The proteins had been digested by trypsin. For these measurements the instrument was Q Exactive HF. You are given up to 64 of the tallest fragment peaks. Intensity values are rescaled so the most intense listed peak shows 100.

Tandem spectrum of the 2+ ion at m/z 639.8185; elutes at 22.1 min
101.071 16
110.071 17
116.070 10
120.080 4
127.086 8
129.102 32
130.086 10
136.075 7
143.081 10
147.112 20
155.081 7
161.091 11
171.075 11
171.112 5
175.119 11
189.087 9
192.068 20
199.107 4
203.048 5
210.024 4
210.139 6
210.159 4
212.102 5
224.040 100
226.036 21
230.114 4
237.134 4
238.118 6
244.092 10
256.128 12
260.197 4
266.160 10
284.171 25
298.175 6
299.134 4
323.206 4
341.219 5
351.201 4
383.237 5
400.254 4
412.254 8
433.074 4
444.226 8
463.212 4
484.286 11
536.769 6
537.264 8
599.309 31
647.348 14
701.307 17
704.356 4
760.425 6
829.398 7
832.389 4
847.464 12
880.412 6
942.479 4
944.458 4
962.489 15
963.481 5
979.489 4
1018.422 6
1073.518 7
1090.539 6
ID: STQDSLYTVHK (confident, 99%)
Modified residues: none
Calculated mass: 1277.6252 Da
Explained intensity: 39%
Bonds covered: 9 of 10
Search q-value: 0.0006
Residues the ladder does not order: S1-T2
Fragment assignments: y1-H2O at 129.102, y2 at 284.171, y1 at 147.112, imm H at 110.071, imm Q at 101.071, y8 at 962.489, y5 at 647.348, y7 at 847.464, b2-H2O at 171.075, a2 at 161.091, y4 at 484.286, y1-NH3 at 130.086, y2-H2O at 266.160, b2 at 189.087, y9-NH3^2 at 537.264, imm Y at 136.075, y9-NH3 at 1073.518, y9-H2O^2 at 536.769, y6 at 760.425, y9 at 1090.539, y3 at 383.237, b3-H2O at 299.134